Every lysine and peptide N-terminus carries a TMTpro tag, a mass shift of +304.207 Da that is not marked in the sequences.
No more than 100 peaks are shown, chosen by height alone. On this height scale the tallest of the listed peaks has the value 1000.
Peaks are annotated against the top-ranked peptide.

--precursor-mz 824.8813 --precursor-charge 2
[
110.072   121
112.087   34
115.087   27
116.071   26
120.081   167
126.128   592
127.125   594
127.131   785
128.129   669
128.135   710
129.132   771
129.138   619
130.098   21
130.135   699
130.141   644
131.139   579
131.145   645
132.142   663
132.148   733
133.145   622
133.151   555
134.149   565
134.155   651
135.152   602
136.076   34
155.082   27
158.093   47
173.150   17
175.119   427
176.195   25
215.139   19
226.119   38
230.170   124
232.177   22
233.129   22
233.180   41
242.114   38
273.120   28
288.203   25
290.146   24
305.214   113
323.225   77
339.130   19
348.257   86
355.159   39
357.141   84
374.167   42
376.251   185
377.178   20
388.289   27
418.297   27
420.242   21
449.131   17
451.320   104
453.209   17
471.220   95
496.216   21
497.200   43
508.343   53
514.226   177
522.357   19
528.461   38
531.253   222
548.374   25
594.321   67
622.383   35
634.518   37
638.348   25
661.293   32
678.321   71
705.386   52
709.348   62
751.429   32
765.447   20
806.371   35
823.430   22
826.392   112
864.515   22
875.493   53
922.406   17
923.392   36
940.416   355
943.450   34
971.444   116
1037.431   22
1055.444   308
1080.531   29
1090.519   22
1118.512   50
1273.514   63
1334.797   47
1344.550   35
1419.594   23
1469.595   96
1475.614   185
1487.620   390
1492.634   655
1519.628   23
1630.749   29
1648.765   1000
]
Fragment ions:
175.12 y1 +R
290.15 y2 +D
377.18 y3 +S
531.25 y5 +PG
678.32 y6 +F
940.42 y8 +DF
1055.44 y9 +D
1273.51 y10 +W(+31.99)
376.25 b1 +A
594.32 b2 +W(+31.99)
709.35 b3 +D
971.44 b5 +DF
1118.51 b6 +F
158.09 y1-NH3
273.12 y2-NH3
514.23 y5-NH3
661.29 y6-NH3
922.41 y8-H2O
923.39 y8-NH3
1037.43 y9-H2O
806.37 b4-H2O
348.26 a1
943.45 a5
1090.52 a6
1648.77 p
242.11 int(PGS)
357.14 int(PGSD)
449.13 int(W(+31.99)DD)
112.09 R-NH3 immonium
120.08 F immonium
305.21 cleaved tag
126.13 reporter ion
127.13 reporter ion
127.13 reporter ion
128.13 reporter ion
128.14 reporter ion
129.13 reporter ion
129.14 reporter ion
130.14 reporter ion
130.14 reporter ion
131.14 reporter ion
131.15 reporter ion
132.14 reporter ion
132.15 reporter ion
133.15 reporter ion
133.15 reporter ion
134.15 reporter ion
134.16 reporter ion
135.15 reporter ion
Suggested sequence: AW(+31.99)DDFFPGSDR
Assignment confidence: 0.90
Modified residues: dioxidation on W2; Chemical formula: C68[13C]7H102N16[15N]2O24; Taxon: Homo sapiens

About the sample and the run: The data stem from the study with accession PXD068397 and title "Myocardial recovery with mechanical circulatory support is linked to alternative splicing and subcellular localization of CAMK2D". The sample is from Homo sapiens. Proteins were cut into peptides with trypsin. MS instrument: Q Exactive HF-X. Multiply charged fragments may be listed at their singly charged m/z, since the data were charge-deconvoluted.